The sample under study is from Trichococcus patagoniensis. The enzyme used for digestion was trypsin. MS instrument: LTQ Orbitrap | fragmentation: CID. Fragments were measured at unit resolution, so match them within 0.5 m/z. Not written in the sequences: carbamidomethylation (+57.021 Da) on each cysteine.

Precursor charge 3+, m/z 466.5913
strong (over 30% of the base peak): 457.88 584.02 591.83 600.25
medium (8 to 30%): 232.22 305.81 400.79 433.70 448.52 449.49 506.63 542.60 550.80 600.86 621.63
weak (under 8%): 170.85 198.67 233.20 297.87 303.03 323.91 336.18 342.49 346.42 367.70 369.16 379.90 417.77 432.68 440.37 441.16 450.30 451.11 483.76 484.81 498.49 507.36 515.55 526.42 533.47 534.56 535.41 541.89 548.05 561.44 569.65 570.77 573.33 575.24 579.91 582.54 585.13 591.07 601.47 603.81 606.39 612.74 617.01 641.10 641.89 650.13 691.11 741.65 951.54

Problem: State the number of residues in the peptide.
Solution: 13 residues long.

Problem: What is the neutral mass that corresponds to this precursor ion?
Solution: 1396.752 Da, from (m/z − 1.00728) × 3.

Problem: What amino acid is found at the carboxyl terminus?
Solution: R (arginine).

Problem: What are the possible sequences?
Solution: VVVADSRAPRDGR
Confidence: high
Alternatives: none

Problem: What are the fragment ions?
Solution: {"y2": 232.22, "y8 3+": 305.81, "y6 2+": 336.18, "b4": 369.16, "y11 3+": 400.79, "y12 3+": 433.70, "b9 2+": 448.52, "y8 2+": 457.88, "y9-H2O 2+ or y9-NH3 2+": 506.63, "b10 2+": 526.42, "y10 2+": 550.80, "b11 2+": 584.02, "y5": 600.25}

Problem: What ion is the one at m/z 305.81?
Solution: Peak m/z 305.81 -> y8 3+: the last 8 residues (SRAPRDGR), charge 3+.

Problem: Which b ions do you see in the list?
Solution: b4, b9, b10 and b11.